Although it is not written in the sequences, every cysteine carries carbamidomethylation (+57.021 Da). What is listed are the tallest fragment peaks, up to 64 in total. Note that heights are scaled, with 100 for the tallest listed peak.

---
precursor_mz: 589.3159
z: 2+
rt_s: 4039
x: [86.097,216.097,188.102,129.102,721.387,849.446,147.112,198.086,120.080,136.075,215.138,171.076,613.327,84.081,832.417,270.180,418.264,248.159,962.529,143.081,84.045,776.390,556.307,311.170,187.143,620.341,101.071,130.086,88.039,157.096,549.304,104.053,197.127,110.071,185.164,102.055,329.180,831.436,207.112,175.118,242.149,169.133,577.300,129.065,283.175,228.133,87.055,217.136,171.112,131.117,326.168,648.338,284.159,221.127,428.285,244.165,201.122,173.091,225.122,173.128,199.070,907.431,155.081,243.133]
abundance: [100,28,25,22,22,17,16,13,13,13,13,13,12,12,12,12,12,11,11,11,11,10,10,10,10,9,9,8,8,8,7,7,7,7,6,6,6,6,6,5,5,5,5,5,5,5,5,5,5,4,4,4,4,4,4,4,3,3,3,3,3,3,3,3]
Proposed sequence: NTLQTAMGLTK
How sure: high
PTMs: none; Precursor mass error: -0.0 ppm; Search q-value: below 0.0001; Source protein: Ubiquitin carboxyl-terminal hydrolase CYLD (cyldl, A0A671XIW4); Order not shown by the fragments: N1-T2, G8-L9
Annotated peaks: 84.045 imm. Q-NH3; 84.081 imm. K-NH3; 86.097 imm. L/I; 87.055 a1; 101.071 imm. Q; 104.053 imm. M; 129.102 y1-H2O; 130.086 y1-NH3; 147.112 y1; 155.081 internal TA-H2O; 171.112 internal GL; 173.091 internal TA; 187.143 internal TL-CO; 188.102 a2; 197.127 internal TL-H2O; 198.086 b2-H2O; 199.070 b2-NH3; 215.138 internal TL; 216.097 b2; 242.149 internal LQ; 248.159 y2; 311.170 b3-H2O; 329.180 b3; 418.264 y4; 549.304 y5; 620.341 y6; 721.387 y7; 831.436 y8-H2O; 832.417 y8-NH3; 849.446 y8; 962.529 y9

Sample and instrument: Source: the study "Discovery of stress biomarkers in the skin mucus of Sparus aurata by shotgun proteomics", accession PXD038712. The analysed material came from Sparus aurata. The sample: material: skin mucus; treatment: hypoxia. The protein sample was treated with trypsin for digestion. The instrument in this experiment was Q Exactive.